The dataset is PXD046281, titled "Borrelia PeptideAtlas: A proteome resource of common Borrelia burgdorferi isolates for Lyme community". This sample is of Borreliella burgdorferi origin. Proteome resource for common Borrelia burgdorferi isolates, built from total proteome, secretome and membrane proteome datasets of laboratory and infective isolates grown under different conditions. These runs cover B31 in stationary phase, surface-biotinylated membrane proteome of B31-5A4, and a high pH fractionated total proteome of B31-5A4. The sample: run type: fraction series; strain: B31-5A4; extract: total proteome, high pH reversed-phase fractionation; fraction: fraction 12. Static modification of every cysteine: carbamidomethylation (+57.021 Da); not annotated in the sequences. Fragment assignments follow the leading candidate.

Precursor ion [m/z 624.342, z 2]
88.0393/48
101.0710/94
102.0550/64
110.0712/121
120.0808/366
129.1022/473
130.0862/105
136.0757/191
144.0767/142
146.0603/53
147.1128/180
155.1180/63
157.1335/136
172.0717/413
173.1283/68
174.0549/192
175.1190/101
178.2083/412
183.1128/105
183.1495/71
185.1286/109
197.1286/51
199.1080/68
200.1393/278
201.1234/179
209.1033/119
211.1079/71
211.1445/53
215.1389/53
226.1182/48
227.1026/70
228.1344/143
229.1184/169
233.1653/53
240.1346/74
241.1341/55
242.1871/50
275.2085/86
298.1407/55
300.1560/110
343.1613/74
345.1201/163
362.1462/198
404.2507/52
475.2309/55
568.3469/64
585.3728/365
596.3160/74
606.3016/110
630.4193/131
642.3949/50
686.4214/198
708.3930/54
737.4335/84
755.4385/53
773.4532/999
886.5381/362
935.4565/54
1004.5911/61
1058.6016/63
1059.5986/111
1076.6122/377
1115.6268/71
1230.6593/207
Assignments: nothing assigned
Best match: no confident match
Precursor neutral mass: 1246.669 Da